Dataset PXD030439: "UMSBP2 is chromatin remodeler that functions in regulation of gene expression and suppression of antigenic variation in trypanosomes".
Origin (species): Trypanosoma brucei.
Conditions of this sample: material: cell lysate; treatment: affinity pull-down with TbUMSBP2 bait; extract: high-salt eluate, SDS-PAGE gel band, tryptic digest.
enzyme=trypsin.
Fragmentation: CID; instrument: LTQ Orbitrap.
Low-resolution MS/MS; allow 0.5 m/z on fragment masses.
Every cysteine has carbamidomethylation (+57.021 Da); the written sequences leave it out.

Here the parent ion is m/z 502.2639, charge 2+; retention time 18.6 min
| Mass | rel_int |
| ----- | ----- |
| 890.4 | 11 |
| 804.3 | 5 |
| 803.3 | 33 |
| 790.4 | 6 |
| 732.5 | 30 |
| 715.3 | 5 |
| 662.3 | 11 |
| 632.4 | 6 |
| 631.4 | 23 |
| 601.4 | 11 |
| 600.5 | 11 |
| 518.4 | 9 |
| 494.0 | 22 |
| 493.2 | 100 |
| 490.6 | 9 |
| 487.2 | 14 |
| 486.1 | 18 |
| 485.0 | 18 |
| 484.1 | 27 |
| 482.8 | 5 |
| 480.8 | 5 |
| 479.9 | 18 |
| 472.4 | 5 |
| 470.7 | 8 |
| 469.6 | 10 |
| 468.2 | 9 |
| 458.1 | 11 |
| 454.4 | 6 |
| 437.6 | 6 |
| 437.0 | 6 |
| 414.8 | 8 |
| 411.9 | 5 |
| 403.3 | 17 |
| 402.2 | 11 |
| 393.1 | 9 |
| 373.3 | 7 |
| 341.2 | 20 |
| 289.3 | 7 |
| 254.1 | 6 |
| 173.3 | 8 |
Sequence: ISATLDNGGR
Assignment confidence: almost certain
Modifications: none
Calculated mass: 1002.5094 Da
Error: +3.8 ppm
Share of listed intensity explained: 56%
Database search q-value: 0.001
Protein: CCR4-NOT transcription complex subunit 11 (Tb08.26N11.430, Q581Y6)
Protein positions: 204-213
Precursor neutral mass: 1002.513 Da
Residues the ladder does not order: G8-R10
Ion assignments: 173.3 = a2, 254.1 = b3-H2O, 289.3 = y3, 373.3 = b4, 402.2 = y8^2, 403.3 = y4, 468.2 = b5-H2O, 486.1 = b5, 493.2 = precursor-H2O^2, 518.4 = y5, 601.4 = b6, 631.4 = y6, 632.4 = y6 M+1, 732.5 = y7, 803.3 = y8, 804.3 = y8 M+1, 890.4 = y9